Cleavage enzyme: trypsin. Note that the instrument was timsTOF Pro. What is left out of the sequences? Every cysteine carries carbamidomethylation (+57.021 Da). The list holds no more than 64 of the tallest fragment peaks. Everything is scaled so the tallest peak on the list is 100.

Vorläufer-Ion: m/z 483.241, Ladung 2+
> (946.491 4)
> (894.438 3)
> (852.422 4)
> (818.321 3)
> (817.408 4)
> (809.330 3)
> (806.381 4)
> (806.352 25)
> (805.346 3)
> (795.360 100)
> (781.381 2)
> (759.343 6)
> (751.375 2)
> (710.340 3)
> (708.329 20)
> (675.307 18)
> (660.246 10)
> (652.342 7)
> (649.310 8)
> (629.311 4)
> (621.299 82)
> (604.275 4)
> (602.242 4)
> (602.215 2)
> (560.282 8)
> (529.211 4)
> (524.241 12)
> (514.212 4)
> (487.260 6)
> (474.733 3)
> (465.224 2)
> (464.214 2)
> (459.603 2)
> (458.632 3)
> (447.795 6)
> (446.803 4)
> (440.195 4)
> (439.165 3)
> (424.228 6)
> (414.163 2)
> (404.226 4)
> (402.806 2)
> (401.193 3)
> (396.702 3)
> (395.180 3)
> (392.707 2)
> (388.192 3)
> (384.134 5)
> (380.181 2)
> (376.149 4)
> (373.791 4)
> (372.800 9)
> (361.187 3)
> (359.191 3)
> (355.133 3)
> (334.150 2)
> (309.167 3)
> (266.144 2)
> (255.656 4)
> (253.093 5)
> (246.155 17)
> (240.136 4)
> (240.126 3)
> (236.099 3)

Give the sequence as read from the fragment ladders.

The precursor appears at m/z 483.241 with charge 2+; its neutral mass is 964.467 Da.

From the C-terminus, the y series, with water plus one proton (19.018) as its origin:
y2 246.155: +227.137 = a gap that fits A + R, or L/I + N, or Q + V (order open)
y3 361.187: +115.032 = D
y4 524.241: +163.054 = Y
y5 621.299: +97.058 = P
y6 708.329: +87.030 = S
y7 795.360: +87.031 = S
y8 894.438: +99.078 = V
End of the y ladder to MH+: 71.04 = A

Sequence with mass gaps: AVSSPYD<227.137>.

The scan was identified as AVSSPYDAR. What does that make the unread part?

Gap 227.137 -> AR (227.138)
Whole peptide: calculated 964.461 Da, measured 964.467.

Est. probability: 90%
Fragment assignments:
* 240.136 = b3-H2O
* 246.155 = y2
* 361.187 = y3
* 376.149 = PYD internal
* 524.241 = y4
* 604.275 = y5-NH3
* 621.299 = y5
* 708.329 = y6
* 795.360 = y7
* 894.438 = y8